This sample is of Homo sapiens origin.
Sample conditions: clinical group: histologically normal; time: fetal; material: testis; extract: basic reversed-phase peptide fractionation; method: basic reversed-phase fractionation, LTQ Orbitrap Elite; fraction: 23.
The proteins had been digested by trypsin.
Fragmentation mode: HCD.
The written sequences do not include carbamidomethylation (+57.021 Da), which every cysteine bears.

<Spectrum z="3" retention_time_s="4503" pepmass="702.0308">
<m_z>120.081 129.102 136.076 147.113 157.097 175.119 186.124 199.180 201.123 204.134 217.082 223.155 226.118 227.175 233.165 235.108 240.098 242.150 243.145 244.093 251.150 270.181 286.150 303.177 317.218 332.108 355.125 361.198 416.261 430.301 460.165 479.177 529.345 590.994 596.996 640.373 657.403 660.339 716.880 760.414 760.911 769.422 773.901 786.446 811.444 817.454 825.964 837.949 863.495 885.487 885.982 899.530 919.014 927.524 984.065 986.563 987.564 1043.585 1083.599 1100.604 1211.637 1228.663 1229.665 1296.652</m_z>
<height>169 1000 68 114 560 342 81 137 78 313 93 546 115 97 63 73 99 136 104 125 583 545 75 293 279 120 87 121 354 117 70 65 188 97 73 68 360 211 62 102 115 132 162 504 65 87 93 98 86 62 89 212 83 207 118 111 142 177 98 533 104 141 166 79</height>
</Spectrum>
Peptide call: (carb)-LLFSEDQQGGSLEQLLQR, probability 99%
PTMs: carbamylation on the N-terminus; Precursor mass error: +5.2 ppm; Intensity explained: 59%; Precursor neutral mass: 2103.071 Da
Fragment matches: F immonium = 120.081; a1 = 129.102; b1 = 157.097; y1 = 175.119; internal LL-28 = 199.180; internal SL = 201.123; internal SE = 217.082; internal LL = 227.175; internal FS = 235.108; internal QL = 242.150; internal DQ = 244.093; b2 = 270.181; y2-17 = 286.150; y2 = 303.177; internal SED = 332.108; y3 = 416.261; internal SEDQ = 460.165; internal FSED = 479.177; y4 = 529.345; y5-17 = 640.373; y5 = 657.403; y6-17 = 769.422; y6 = 786.446; y7 = 899.530; y8 = 986.563; y9 = 1043.585; y10 = 1100.604; y11-17 = 1211.637; y11 = 1228.663; y11 iso1 = 1229.665